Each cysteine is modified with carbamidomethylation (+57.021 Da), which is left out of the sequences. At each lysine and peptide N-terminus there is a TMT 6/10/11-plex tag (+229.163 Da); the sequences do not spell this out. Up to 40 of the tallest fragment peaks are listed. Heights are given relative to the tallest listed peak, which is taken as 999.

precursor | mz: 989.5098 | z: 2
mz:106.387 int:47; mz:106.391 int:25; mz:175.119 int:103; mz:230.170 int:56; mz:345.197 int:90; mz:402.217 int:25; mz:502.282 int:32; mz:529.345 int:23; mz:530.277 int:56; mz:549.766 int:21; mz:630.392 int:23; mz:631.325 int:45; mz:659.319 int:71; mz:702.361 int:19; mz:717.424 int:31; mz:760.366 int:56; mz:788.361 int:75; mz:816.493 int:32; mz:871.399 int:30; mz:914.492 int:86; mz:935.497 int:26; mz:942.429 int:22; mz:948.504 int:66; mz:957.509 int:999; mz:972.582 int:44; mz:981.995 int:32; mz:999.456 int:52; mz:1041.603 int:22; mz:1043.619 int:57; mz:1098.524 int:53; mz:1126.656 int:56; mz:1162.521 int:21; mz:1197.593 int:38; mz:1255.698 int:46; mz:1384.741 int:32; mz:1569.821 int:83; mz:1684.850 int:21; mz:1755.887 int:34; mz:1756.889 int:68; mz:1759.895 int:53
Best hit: N(+0.98)GQEEM(+15.99)AGVVSTQLIR (0.99)
Modifications: deamidation on N1 and oxidation on M6 | Formula: C79[13C]4H141N22[15N]O30S | Theoretical neutral mass: 1977.0040 Da | Matched intensity: 81% | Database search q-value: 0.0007 | Precursor neutral mass: 1977.005 Da | Residues the ladder does not order: G8-V9, Q13-I15
Identified fragments: 175.12 [y1], 230.17 [cleaved tag], 345.20 [b1], 402.22 [b2], 502.28 [a3], 529.35 [y4], 530.28 [b3], 630.39 [y5], 631.33 [a4], 659.32 [b4], 717.42 [y6], 760.37 [a5], 788.36 [b5], 816.49 [y7], 871.40 [b6-CH4SO], 942.43 [b7-CH4SO], 957.51 [prec-CH4SO²⁺], 972.58 [y9], 999.46 [b8-CH4SO], 1043.62 [y10], 1098.52 [b9-CH4SO], 1126.66 [y11-CH4SO], 1162.52 [b9], 1197.59 [b10-CH4SO], 1255.70 [y12-CH4SO], 1384.74 [y13-CH4SO], 1569.82 [y15-CH4SO]

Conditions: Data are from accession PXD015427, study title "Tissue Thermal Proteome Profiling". Material from Rattus norvegicus was analysed. The proteins were cleaved with trypsin. Mass spectrometer: Q Exactive. Fragmentation method: HCD.